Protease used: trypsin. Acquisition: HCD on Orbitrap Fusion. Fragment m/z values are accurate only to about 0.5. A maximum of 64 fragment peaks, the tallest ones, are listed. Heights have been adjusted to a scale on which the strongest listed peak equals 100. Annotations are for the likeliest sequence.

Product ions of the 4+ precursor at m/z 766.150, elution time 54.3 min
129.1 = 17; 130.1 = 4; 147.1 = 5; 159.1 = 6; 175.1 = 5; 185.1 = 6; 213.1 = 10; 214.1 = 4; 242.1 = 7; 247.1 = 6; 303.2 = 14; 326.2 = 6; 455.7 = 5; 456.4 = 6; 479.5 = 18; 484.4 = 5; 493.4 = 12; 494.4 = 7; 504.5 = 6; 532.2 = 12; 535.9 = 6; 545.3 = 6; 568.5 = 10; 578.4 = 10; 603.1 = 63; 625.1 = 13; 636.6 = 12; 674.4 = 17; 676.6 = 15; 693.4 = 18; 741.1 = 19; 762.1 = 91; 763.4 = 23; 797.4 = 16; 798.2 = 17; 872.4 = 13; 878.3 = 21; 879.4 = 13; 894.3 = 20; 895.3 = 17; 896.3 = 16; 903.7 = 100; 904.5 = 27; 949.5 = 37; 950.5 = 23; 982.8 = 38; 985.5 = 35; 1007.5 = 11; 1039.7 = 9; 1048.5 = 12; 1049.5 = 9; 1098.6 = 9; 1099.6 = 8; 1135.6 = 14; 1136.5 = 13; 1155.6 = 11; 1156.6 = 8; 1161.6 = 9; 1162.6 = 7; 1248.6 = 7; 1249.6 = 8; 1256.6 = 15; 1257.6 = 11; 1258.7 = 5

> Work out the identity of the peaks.
175.1 [y1], 247.1 [b2], 303.2 [y2], 455.7 [y7^2], 493.4 [b9^2], 532.2 [y13^3], 545.3 [y4], 578.4 [b11^2], 603.1 [y15^3], 636.6 [y16^3], 674.4 [y5], 693.4 [y18^3], 741.1 [y12^2], 762.1 [prec-18^4], 797.4 [b7-18 or y13^2], 872.4 [b8], 903.7 [y15^2], 982.8 [y17^2], 985.5 [b9], 1098.6 [b10], 1155.6 [b11], 1156.6 [b11 iso1], 1256.6 [b12], 1257.6 [b12 iso1]

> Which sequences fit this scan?
  MDIDRSPGLLGTPDLKTQNVHVEIEQR	0.99

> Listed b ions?
b2, b8, b9, b10, b11 and b12.